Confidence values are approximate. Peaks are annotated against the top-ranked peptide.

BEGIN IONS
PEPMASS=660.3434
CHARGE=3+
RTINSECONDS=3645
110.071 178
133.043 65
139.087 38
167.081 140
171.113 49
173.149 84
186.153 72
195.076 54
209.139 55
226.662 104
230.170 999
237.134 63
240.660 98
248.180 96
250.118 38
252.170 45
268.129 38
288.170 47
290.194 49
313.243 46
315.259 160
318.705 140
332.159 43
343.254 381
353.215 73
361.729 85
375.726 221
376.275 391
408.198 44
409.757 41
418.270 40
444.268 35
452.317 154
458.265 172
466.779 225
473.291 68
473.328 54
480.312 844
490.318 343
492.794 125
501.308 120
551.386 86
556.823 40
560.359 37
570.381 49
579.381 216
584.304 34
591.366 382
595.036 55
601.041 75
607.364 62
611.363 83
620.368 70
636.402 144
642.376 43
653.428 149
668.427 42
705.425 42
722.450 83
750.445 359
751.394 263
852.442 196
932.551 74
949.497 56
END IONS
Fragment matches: y1 = 376.275 | y2 = 490.318 | y3 = 591.366 | y4 = 751.394 | y5 = 852.442 | y6 = 949.497 | b1 = 343.254 | b2 = 480.312 | b2²⁺ = 240.660 | b3 = 579.381 | b3²⁺ = 290.194 | b4 = 636.402 | b4²⁺ = 318.705 | b5 = 750.445 | b5²⁺ = 375.726 | y2-NH3 = 473.291 | b7-H3PO4 = 932.551 | b7-H3PO4²⁺ = 466.779 | a1 = 315.259 | a2 = 452.317 | a3 = 551.386 | a5 = 722.450 | int HV-CO = 209.139 | int HV = 237.134 | int HVGN = 408.198 | immonium H = 110.071 | immonium C(cam) = 133.043 | cleaved tag = 230.170
Shortlist: {"(tmt)-LHVGNIS(ph)PTC(cam)TNK(tmt)": 0.99}
Modified residues: a TMT 6/10/11-plex tag on the N-terminus, phosphorylation on S7, carbamidomethylation on C10 and a TMT 6/10/11-plex tag on K13
Calculated mass: 1978.0113 Da
Intensity explained: 72%
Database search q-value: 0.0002
Protein match: RNA-binding protein 4 (RBM4, Q9BWF3)
Organism: Homo sapiens
Neutral mass: 1978.008 Da

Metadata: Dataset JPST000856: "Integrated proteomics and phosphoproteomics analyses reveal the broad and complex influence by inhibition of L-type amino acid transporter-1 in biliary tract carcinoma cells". organism=Homo sapiens. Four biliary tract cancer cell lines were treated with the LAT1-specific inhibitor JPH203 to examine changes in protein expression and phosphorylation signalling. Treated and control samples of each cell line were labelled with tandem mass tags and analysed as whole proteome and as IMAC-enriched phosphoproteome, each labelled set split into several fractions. The sample was digested using trypsin. Spectra from Q Exactive.